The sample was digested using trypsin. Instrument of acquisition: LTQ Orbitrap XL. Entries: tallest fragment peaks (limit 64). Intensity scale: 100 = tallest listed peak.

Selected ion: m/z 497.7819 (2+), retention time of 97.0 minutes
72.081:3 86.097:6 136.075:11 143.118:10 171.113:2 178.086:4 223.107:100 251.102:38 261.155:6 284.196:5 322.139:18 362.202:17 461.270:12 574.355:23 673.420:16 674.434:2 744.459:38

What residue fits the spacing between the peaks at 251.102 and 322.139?
The residue mass of alanine (A) is 71.037, which matches the gap of 71.037.

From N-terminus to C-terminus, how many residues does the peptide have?
Number of residues: 10.

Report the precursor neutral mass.
M = (m/z − 1.00728) × 2 = 993.549 Da.

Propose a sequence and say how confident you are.
- SYAVIVTGGK 0.99

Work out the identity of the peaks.
m/z 261.155: y3+
m/z 362.202: y4+
m/z 461.270: y5+
m/z 574.355: y6+
m/z 673.420: y7+
m/z 744.459: y8+
m/z 251.102: b2+
m/z 322.139: b3+
m/z 223.107: a2+
m/z 143.118: internal-AV-CO
m/z 171.113: internal-AV
m/z 284.196: internal-AVI
m/z 72.081: Imm-V
m/z 86.097: Imm-L/I
m/z 136.075: Imm-Y

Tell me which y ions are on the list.
y3, y4, y5, y6, y7 and y8.

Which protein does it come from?
Large ribosomal subunit protein bL21 (rplU, Q88Q10), residues 2 to 11.

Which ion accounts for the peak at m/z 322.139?
m/z 322.139, ion b3+, the first 3 residues (SYA), charge 1+.